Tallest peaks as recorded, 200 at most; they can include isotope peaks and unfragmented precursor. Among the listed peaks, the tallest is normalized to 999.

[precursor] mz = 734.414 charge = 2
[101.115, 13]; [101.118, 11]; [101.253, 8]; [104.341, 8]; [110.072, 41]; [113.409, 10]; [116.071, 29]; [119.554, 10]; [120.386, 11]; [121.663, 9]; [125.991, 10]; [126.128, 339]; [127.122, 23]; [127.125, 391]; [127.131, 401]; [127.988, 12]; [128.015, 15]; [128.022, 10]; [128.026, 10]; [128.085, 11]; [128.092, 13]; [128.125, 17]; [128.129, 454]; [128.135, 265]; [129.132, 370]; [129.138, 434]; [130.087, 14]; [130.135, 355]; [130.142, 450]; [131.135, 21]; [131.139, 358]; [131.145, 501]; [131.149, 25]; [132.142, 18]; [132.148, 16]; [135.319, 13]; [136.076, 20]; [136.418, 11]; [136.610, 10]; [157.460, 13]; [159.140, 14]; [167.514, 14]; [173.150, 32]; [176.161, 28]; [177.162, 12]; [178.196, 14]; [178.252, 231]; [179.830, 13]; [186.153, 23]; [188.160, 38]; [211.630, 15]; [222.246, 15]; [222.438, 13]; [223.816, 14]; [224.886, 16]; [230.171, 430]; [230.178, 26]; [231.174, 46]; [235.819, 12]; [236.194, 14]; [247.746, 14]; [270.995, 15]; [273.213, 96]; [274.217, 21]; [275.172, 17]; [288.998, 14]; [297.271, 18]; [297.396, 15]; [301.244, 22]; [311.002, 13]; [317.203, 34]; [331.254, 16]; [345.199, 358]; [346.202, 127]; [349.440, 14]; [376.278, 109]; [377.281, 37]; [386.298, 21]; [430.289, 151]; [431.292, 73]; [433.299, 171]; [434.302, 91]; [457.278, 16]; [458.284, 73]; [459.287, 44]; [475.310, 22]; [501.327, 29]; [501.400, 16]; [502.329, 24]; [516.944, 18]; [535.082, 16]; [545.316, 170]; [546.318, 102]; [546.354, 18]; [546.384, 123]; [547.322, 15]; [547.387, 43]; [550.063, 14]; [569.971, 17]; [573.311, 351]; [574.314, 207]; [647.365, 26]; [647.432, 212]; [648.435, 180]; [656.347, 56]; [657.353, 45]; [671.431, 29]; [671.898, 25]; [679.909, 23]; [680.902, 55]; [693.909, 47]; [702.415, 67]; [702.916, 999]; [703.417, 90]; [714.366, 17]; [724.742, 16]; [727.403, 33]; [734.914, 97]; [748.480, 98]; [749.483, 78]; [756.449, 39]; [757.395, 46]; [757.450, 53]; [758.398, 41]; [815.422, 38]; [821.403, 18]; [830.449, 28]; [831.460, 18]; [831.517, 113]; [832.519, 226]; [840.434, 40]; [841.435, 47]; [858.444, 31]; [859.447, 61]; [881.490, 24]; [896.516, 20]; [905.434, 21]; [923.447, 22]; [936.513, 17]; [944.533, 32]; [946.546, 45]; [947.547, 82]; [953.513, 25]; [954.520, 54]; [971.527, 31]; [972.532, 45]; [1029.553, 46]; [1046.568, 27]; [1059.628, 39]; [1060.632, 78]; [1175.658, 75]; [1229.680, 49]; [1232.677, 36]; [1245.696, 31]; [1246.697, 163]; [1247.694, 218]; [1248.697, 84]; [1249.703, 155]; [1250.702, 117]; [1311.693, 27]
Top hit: (+229.16)-DIDM(+15.99)TTLGK(+229.16) (confidence 0.99)
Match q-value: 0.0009
Species: Desulfitobacterium hafniense
Observed mass: 1466.813 Da
Stretches of unproven order: none
Explained peaks: 126.128: reporter; 127.122: reporter; 127.125: reporter; 127.131: reporter; 128.125: reporter; 128.129: reporter; 128.135: reporter; 129.132: reporter; 129.138: reporter; 130.135: reporter; 130.142: reporter; 131.135: reporter; 131.139: reporter; 131.145: reporter; 131.149: reporter; 132.142: reporter iso1; 132.148: reporter iso1; 230.171: cleaved tag; 231.174: cleaved tag iso1; 317.203: a1; 345.199: b1; 346.202: b1 iso1; 376.278: y1; 377.281: y1 iso1; 430.289: a2; 431.292: a2 iso1; 433.299: y2; 434.302: y2 iso1; 458.284: b2; 459.287: b2 iso1; 545.316: a3; 546.318: a3 iso1; 546.384: y3; 547.322: a3 iso2; 547.387: y3 iso1; 573.311: b3; 574.314: b3 iso1; 647.432: y4; 648.435: y4 iso1; 656.347: b4-64; 657.353: b4-64 iso1; 702.415: precursor-64^2+; 748.480: y5; 749.483: y5 iso1; 757.395: b5-64; 758.398: b5-64 iso1; 821.403: b5; 831.517: y6-64; 858.444: b6-64; 946.546: y7-64; 971.527: b7-64; 1059.628: y8-64

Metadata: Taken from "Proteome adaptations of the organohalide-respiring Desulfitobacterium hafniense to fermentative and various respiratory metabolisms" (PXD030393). Species: Desulfitobacterium hafniense DCB-2. Conditions of this sample: strain: DCB-2; material: cells; extract: OFF-Gel peptide fraction; fraction: 05. Digestion: trypsin. Instrument and fragmentation method: Orbitrap Fusion Lumos, HCD.